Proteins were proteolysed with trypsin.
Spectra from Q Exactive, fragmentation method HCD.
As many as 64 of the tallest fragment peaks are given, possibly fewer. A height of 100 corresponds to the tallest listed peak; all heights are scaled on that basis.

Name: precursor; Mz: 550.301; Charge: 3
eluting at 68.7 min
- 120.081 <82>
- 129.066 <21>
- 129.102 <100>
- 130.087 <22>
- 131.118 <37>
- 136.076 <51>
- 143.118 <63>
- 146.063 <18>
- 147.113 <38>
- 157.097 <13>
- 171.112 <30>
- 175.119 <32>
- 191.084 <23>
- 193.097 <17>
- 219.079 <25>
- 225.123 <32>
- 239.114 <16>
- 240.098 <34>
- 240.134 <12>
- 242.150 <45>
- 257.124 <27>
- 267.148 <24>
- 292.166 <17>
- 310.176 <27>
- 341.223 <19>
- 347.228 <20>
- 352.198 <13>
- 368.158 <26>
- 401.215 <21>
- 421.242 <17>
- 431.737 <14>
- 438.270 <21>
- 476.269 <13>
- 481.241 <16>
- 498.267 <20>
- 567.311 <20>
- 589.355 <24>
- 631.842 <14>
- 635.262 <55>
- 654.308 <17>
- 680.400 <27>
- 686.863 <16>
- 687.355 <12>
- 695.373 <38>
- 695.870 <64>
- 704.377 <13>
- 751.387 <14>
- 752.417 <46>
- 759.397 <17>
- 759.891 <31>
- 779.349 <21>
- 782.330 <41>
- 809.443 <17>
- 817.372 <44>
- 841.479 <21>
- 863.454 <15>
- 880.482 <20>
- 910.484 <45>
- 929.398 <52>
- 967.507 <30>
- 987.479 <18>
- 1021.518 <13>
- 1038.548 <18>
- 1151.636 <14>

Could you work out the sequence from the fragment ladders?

In neutral form, the 3+ precursor at m/z 550.301 has a mass of 1647.881 Da.

From the C-terminus, the y series, with water plus one proton (19.018) as its origin:
y1 147.113: +128.095 = K
y2 310.176: +163.063 = Y
y3 438.270: +128.094 = K
y4 567.311: +129.041 = E
y5 680.400: +113.089 = L/I
y6 809.443: +129.043 = E
y7 910.484: +101.041 = T
y8 1038.548: +128.064 = Q
y9 1151.636: +113.088 = L/I
What is left from the last y ion to MH+: 497.25 = unidentified residues

b ladder, read from the N-terminal end, beginning with a proton (1.007):
b2 242.150: +241.143 = maybe L/I + Q; order not shown
b4 498.267: +256.117 = a mass that would fit Q + Q

From these steps alone: <gap 241.143><gap 256.117>LQTELEKYK. L is written for L/I.

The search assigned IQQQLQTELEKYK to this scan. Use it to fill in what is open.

Gap 241.143 -> IQ (241.143)
Gap 256.117 -> QQ (256.117)
Total: 1647.883 Da calculated, 1647.881 Da from the precursor.

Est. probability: 99%
Peak labels: y1-H2O (129.102), y1-NH3 (130.087), immonium Y (136.076), y1 (147.113), b2-NH3 (225.123), b2 (242.150), y2-H2O (292.166), y2 (310.176), b3-H2O (352.198), y3-NH3 (421.242), y3 (438.270), b4-NH3 (481.241), b4 (498.267), y4 (567.311), y10-NH3²⁺ (631.842), y5 (680.400), y11-H2O²⁺ (695.373), y11-NH3²⁺ (695.870), y11²⁺ (704.377), y12-H2O²⁺ (759.397), y12-NH3²⁺ (759.891), y6 (809.443), y7 (910.484), y8-NH3 (1021.518), y8 (1038.548), y9 (1151.636)